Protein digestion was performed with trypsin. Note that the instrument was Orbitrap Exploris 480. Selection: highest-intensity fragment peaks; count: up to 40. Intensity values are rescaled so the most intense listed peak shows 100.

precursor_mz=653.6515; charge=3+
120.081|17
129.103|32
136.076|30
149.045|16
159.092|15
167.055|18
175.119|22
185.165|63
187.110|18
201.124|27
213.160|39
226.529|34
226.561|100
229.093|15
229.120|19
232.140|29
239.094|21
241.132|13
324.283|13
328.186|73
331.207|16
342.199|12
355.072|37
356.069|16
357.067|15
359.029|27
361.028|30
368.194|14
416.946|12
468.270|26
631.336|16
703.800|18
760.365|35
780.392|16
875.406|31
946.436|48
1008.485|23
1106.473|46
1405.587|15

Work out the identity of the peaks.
{"175.119": "y(1)+", "232.140": "y(2)+", "331.207": "y(3)+", "468.270": "y(4)+", "631.336": "y(5)+", "760.365": "y(6)+", "875.406": "y(7)+", "946.436": "y(8)+", "1106.473": "y(9)+", "1405.587": "y(13)+", "213.160": "b(2)+", "328.186": "b(3)+", "185.165": "a(2)+", "201.124": "LD-CO internal", "229.093": "GGN internal", "229.120": "LD internal", "136.076": "Y immonium"}

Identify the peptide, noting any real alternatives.
#1 VLDILGGNAC[Carbamidomethyl]ADEYHVGR (confidence 99%)

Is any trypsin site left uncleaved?
Missed cleavages: none.

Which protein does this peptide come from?
glutaryl-CoA dehydrogenase (ETF) (FOMPIDRAFT_99347, S8F4J9, Fomitopsis schrenkii), residues 370 to 387.

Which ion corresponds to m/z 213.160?
The signal at m/z 213.160 corresponds to b(2)+, namely the first 2 residues (VL), charge 1+.

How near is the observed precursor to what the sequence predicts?
Theory gives m/z 653.6511; the error is then +0.5 ppm.